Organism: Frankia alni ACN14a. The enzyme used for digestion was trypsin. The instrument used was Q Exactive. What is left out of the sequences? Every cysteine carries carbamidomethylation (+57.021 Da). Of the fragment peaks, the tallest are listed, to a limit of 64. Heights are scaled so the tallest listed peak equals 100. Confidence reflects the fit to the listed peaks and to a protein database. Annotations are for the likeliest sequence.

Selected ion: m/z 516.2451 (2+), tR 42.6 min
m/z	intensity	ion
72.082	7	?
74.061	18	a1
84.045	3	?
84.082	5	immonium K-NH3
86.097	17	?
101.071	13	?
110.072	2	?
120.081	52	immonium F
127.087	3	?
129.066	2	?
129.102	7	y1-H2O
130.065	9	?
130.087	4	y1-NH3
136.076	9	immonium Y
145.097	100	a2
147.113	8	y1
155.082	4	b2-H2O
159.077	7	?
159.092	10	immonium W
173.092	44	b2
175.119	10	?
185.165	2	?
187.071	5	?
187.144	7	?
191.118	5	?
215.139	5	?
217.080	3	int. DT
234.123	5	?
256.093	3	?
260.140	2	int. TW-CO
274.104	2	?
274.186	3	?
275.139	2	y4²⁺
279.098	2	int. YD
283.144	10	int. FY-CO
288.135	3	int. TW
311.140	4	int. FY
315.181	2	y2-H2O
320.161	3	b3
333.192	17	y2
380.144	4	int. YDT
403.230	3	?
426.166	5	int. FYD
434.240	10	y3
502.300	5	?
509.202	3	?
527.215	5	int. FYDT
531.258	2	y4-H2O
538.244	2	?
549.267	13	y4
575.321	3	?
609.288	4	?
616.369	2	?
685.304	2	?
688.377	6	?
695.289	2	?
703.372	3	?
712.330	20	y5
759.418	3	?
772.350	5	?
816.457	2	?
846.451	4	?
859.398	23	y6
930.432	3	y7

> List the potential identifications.
TAFYDTWK
Assignment confidence: 99%

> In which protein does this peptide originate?
N5,N10-methylenetetrahydromethanopterin reductase-related protein (FRAAL4774, Q0RGH2), residues 314 to 321.

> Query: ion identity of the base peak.
The ion at m/z 145.097 is a2, corresponding to the first 2 residues (TA), charge 1+, minus CO.

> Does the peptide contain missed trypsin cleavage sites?
No.